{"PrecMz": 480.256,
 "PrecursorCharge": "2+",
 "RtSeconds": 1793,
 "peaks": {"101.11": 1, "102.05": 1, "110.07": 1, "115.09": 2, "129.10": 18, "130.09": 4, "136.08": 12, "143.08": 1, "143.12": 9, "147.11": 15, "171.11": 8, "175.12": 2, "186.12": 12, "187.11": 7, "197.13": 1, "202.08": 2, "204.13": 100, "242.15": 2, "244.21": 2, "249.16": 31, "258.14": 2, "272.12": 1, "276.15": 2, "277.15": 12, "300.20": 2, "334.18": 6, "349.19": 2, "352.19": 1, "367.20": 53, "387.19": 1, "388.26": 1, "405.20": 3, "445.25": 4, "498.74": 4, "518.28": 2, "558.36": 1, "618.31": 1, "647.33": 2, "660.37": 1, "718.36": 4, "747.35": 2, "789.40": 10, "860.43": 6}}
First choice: VAAAEIEEK
Estimated confidence: very high, 99%
Chemical formula: C41H70N10O16
Protein: Uncharacterized protein (EHI_039330, C4M8C5)
Location: 478-486
Taxon: Entamoeba histolytica
Order taken from the database: none
What each peak is: 129.10 is y1-H2O+, 147.11 is y1+, 789.40 is y7+, 143.12 is a2+, 171.11 is b2+, 860.43 is y8+, 130.09 is y1-NH3+, 718.36 is y6+, 405.20 is y3+, 242.15 is b3+, 258.14 is y2-H2O+, 276.15 is y2+, 647.33 is y5+, 518.28 is y4+, 102.05 is imm E, 387.19 is y3-H2O+, 101.11 is imm K

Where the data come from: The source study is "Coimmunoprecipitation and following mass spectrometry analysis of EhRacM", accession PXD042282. The sample originates from Entamoeba histolytica HM-1:IMSS. Experimental condition: strain: HM-1:IMSS; material: trophozoites; genotype: HA-EhRacM overexpression; treatment: DSP crosslinking; medium: BIS medium; extract: anti-HA co-immunoprecipitation eluate. Digestion of the proteins employed trypsin. The instrument used was Orbitrap Fusion Lumos.